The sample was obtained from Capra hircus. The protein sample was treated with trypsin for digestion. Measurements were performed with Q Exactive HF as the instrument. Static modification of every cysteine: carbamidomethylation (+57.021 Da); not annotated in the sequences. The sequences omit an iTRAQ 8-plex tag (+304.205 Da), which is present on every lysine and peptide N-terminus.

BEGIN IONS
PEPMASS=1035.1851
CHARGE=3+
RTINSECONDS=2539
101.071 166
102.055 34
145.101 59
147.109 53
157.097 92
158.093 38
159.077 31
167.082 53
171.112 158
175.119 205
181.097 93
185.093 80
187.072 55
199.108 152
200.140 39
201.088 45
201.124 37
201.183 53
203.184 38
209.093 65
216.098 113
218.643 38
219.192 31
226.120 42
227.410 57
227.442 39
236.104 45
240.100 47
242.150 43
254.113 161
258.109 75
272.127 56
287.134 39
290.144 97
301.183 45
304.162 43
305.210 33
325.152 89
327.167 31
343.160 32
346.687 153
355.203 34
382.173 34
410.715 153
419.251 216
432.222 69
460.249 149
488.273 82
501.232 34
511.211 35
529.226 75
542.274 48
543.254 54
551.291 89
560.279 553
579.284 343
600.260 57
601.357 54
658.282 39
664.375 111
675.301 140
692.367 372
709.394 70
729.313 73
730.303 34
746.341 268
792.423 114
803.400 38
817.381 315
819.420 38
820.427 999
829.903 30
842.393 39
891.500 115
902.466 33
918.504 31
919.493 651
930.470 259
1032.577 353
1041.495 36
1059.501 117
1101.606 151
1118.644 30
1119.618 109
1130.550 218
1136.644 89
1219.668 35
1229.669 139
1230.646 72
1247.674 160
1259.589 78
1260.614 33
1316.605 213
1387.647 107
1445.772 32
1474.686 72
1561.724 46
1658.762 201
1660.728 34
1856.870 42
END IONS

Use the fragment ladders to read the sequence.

The precursor at m/z 1035.1851, charge 3+, has a neutral mass of 3102.533 Da.

y ions read from the C-terminal end; the starting point is water plus a proton (19.018):
y1 175.119: +156.101 = R
y2 304.162: +129.043 = E
y3 432.222: +128.060 = Q
y4 560.279: +128.057 = Q
y5 675.301: +115.022 = D
y6 746.341: +71.040 = A
y7 817.381: +71.040 = A
y8 930.470: +113.089 = L/I
y9 1059.501: +129.031 = E
y10 1130.550: +71.049 = A
y11 1259.589: +129.039 = E
y12 1316.605: +57.016 = G
y13 1387.647: +71.042 = A
y14 1474.686: +87.039 = S
y15 1561.724: +87.038 = S
y16 1658.762: +97.038 = P
y18 1856.870: +198.108 = perhaps P + T (order unknown)
Last y ion to whole peptide (MH+): 1246.67 = an unresolved gap

From a start of one proton (1.007), the b ions read from the N-terminal end:
b1 419.251: +418.244 = N with the terminal +304.21
b2 579.284: +160.033 = C(+57.02)
b3 692.367: +113.083 = L/I
b4 820.427: +128.060 = Q
b5 919.493: +99.066 = V
b6 1032.577: +113.084 = L/I
b7 1119.618: +87.041 = S
b8 1247.674: +128.056 = Q
b10 1445.772: +198.098 = perhaps P + T (order unknown)

Together the steps give NCLQVLSQ<198.098>PSSAGEAELAADQQER, with each open stretch written as its mass. Each L may be isoleucine.

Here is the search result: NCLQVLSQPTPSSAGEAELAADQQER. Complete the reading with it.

198.098: PT, 198.100 by calculation
Total: 3102.519 Da calculated, 3102.533 Da from the precursor.

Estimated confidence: good
Fragment assignments:
101.071 → immonium Q
102.055 → immonium E
157.097 → internal-PS-CO
158.093 → y1-NH3
159.077 → internal-SA
167.082 → internal-PS-H2O
171.112 → internal-PT-CO
175.119 → y1
181.097 → internal-PT-H2O
185.093 → internal-PS
187.072 → internal-GE
199.108 → internal-PT
201.088 → internal-EA
201.124 → internal-LS
216.098 → internal-SQ
226.120 → internal-QP
240.100 → internal-QE-H2O
242.150 → internal-LQ
258.109 → internal-QE
272.127 → y4-NH3^2
287.134 → y2-NH3
304.162 → y2
327.167 → internal-QPT
343.160 → internal-PSSA
419.251 → b1
432.222 → y3
529.226 → internal-PSSAGE
542.274 → y4-H2O
543.254 → y4-NH3
551.291 → a2
560.279 → y4
579.284 → b2
658.282 → y5-NH3
664.375 → a3
675.301 → y5
692.367 → b3
729.313 → y6-NH3
746.341 → y6
803.400 → b4-NH3
817.381 → y7
820.427 → b4
891.500 → a5
902.466 → b5-NH3
919.493 → b5
930.470 → y8
1032.577 → b6
1041.495 → y9-H2O
1059.501 → y9
1101.606 → b7-H2O
1119.618 → b7
1130.550 → y10
1229.669 → b8-H2O
1230.646 → b8-NH3
1247.674 → b8
1259.589 → y11
1316.605 → y12
1387.647 → y13
1445.772 → b10
1474.686 → y14
1561.724 → y15
1658.762 → y16
1856.870 → y18